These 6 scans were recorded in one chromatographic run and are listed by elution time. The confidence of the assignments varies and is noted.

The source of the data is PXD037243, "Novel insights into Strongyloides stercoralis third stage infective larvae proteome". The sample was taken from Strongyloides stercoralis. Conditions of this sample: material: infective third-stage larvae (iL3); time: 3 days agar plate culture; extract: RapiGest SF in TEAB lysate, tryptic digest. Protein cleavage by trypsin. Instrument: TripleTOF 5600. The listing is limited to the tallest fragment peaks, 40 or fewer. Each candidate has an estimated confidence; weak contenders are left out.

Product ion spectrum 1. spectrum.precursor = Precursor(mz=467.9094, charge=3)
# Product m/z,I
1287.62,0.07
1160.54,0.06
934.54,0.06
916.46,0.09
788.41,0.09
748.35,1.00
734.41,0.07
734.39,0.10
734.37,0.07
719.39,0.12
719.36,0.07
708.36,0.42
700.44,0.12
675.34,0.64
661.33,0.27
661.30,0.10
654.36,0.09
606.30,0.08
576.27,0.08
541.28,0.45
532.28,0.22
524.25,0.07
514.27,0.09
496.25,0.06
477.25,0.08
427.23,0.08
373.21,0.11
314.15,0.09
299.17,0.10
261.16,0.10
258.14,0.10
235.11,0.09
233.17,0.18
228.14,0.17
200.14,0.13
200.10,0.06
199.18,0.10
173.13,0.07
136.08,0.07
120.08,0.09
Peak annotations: {"532.28": "y4", "661.33": "y5 +E", "748.35": "y6 +S", "228.14": "b2 +NL", "299.17": "b3 +A", "427.23": "b4 +Q", "541.28": "b5 +N", "654.36": "b6 +L", "258.14": "y2-NH3", "514.27": "y4-H2O", "524.25": "b5-NH3", "200.14": "a2", "200.10": "internal AQ", "314.15": "internal AQN"}
Candidates, best first:
- NLAQNLSEEQQK [99%]
Mass error: +12.0 ppm | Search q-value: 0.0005

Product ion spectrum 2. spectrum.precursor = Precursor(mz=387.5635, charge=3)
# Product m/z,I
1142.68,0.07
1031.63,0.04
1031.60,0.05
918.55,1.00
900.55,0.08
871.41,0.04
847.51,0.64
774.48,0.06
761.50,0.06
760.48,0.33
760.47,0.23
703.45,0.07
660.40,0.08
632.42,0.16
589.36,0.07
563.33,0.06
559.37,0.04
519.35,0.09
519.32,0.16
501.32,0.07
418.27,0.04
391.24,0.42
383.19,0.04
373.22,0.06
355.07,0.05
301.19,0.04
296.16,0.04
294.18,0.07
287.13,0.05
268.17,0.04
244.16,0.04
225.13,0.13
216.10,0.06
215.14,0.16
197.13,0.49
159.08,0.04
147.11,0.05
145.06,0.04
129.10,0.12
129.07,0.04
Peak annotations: {"147.11": "y1 +K", "294.18": "y2 +F", "391.24": "y3 +P", "519.32": "y4 +K", "632.42": "y5 +I", "703.45": "y6 +A", "760.47": "y7 +G", "847.51": "y8 +S", "918.55": "y9 +A", "1031.63": "y10 +L", "129.10": "y1-H2O", "373.22": "y3-H2O", "501.32": "y4-H2O", "900.55": "y9-H2O", "225.13": "b2-H2O", "296.16": "b3-H2O", "383.19": "b4-H2O", "215.14": "a2", "129.07": "internal GA", "145.06": "internal SG", "159.08": "internal AS", "216.10": "internal ASG", "287.13": "internal ASGA"}
Candidates, best first:
- ELASGAIKPFK [99%]
Mass error: +7.4 ppm | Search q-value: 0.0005

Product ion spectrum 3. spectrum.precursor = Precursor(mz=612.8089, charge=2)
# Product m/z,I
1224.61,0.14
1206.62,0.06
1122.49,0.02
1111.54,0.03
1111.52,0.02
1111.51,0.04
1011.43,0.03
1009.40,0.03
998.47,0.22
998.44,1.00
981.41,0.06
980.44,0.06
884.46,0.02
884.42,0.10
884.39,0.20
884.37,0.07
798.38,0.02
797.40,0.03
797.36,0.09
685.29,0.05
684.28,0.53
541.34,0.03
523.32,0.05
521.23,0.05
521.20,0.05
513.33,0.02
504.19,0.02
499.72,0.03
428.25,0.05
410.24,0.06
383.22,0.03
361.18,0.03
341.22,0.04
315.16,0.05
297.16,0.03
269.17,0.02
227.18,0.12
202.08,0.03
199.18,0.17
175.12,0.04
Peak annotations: {"175.12": "y1 +R", "361.18": "y3 +AD", "684.28": "y5 +YC(cam)", "797.36": "y6 +I", "884.39": "y7 +S", "998.44": "y8 +N", "499.72": "y8++", "1111.52": "y9 +I", "227.18": "b2 +LI", "341.22": "b3 +N", "428.25": "b4 +S", "541.34": "b5 +I", "504.19": "y4-NH3", "980.44": "y8-H2O", "981.41": "y8-NH3", "410.24": "b4-H2O", "523.32": "b5-H2O", "199.18": "a2", "1224.61": "precursor", "202.08": "internal NS"}
Candidates, best first:
- LINSIYC(cam)ADR [99%]
Mass error: +5.2 ppm | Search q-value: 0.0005

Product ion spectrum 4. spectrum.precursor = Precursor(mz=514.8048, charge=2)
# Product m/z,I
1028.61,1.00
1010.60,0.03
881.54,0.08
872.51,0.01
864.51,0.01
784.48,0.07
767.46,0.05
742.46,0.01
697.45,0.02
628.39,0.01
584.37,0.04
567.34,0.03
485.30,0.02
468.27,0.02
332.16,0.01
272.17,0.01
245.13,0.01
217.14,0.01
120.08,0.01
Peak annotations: {"872.51": "y7"}
Candidates, best first:
- RLEVARER [60%]

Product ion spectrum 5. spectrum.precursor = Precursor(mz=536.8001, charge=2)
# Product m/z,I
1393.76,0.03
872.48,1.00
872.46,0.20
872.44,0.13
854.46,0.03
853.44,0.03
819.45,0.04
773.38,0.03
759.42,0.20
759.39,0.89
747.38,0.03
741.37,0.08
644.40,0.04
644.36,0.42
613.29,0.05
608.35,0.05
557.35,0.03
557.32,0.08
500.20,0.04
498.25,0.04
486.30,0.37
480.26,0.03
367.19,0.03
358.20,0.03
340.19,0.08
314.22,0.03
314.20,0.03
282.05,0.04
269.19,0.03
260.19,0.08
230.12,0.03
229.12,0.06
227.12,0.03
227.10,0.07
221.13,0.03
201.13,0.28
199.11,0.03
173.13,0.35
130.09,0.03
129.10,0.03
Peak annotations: {"260.19": "y2 +LK", "486.30": "y4 +PE", "557.32": "y5 +A", "644.36": "y6 +S", "759.39": "y7 +D", "872.48": "y8 +I", "201.13": "b2 +SL", "314.20": "b3 +I", "129.10": "y1-H2O", "741.37": "y7-H2O", "854.46": "y8-H2O", "498.25": "b5-H2O", "173.13": "a2", "227.10": "internal PE", "229.12": "internal ID", "340.19": "internal PEL"}
Candidates, best first:
- SLIDSAPELK [99%]
Mass error: +4.2 ppm | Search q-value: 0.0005

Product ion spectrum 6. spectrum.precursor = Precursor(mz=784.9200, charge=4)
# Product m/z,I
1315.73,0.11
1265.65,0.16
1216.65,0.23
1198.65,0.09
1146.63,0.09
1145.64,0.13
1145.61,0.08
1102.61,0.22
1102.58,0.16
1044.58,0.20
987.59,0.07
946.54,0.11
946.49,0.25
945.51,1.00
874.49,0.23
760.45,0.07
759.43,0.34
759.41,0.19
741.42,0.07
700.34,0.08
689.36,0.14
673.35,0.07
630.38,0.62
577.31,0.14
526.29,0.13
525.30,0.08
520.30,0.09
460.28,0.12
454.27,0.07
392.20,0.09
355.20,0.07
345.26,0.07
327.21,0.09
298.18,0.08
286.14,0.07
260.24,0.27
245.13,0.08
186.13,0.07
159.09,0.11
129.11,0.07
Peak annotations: {"345.26": "y3 +VVK", "460.28": "y4 +D", "630.38": "y6 +GL", "759.43": "y7 +E", "945.51": "y8 +W", "1044.58": "y9 +V", "1145.61": "y10 +T", "1216.65": "y11 +A", "1315.73": "y12 +V", "186.13": "b2 +GK", "577.31": "b5 +PFF", "874.49": "b8 +PSL", "1102.58": "b10 +ID", "1265.65": "b11 +Y", "741.42": "y7-H2O", "1198.65": "y11-H2O", "245.13": "internal PF", "286.14": "internal GLD", "298.18": "internal PSL", "520.30": "internal KPFF", "526.29": "internal PSLID", "689.36": "internal PSLIDY", "159.09": "immonium W"}
Candidates, best first:
- GKPFFPSLIDYMASGPIVATVWEGLDVVK [99%]
Mass error: +4.9 ppm | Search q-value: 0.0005